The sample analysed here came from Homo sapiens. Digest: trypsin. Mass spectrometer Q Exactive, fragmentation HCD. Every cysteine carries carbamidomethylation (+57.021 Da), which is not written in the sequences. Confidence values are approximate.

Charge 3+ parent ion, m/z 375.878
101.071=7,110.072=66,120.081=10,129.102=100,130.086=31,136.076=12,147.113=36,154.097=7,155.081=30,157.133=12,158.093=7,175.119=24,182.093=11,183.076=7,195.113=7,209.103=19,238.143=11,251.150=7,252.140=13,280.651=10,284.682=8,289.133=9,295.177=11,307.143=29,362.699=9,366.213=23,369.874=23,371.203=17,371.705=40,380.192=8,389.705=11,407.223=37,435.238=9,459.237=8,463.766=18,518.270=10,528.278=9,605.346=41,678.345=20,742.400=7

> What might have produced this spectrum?
QALAHGLKCK
Match probability: 99%
Could also be: none

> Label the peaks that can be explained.
y1-18	129.102
H immonium	110.072
y5	605.346
y6^2	371.705
y7^2	407.223
y1	147.113
y1-17	130.086
y2	307.143
precursor-18^3	369.874
b4-18	366.213
AH internal	209.103
y8^2	463.766
b5-18^2	252.140
b3-18	295.177
b2-18	182.093
b6-18^2	280.651
y3	435.238
y2-18	289.133
GLKC internal	459.237
a1	101.071
y6	742.400
b2-17	183.076

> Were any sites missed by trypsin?
Cleavage was missed after K8, for a total of 1.

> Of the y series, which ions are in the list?
y1, y2, y3, y5, y6, y7 and y8.